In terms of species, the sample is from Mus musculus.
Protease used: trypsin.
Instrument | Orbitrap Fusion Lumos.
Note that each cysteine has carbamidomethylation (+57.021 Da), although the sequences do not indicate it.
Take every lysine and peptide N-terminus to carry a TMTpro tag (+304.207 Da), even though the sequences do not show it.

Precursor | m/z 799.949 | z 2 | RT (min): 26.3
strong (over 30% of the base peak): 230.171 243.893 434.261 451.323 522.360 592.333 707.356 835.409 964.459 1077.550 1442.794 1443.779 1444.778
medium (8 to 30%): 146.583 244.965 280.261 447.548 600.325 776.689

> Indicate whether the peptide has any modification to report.
Negative.

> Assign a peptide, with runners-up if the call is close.
EGTDQELAK (near certain)

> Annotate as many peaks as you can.
964.459,b_6+
707.356,b_4+
1077.550,b_7+
434.261,b_1+
451.323,y_1+
522.360,y_2+
835.409,b_5+
592.333,b_3+

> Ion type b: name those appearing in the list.
b1, b3, b4, b5, b6 and b7.